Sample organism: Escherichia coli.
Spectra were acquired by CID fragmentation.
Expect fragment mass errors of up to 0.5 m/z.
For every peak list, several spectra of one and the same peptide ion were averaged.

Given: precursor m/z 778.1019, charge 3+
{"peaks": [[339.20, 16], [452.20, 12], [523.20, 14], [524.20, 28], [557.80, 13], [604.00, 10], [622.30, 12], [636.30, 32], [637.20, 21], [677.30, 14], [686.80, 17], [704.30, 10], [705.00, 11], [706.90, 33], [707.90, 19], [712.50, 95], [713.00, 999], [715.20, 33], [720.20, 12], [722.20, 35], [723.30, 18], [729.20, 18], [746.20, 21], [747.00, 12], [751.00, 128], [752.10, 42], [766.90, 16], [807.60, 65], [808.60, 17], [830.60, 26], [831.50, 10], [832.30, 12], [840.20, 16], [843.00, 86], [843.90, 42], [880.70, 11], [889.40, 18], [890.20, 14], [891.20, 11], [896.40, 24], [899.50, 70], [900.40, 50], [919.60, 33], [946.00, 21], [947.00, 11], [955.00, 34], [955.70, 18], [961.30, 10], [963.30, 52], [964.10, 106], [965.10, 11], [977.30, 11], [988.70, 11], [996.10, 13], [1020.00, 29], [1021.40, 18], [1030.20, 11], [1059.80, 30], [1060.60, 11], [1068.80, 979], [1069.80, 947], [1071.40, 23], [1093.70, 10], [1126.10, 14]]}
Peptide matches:
1. PVPLQLAIGAEEHFTGVVDLVK (confidence 99%)
Modifications: none; Monoisotopic mass: 2331.2838 Da; Share of listed intensity explained: 54%; Bonds covered: 7 of 21; Protein's organism: Escherichia coli; Residues whose order the peaks leave open: P1-V2, L4-Q5, G9-F14, T15-K22
Fragment matches: y8 830.60 | y14^2+ 751.00 | y15^2+ 807.60 | y16^2+ 843.00 | y17^2+ 899.50 | y19^2+ 1020.00 | y20^2+ 1068.80 | y20^3+ 713.00 | y7-17 712.50 | y8 M+1 831.50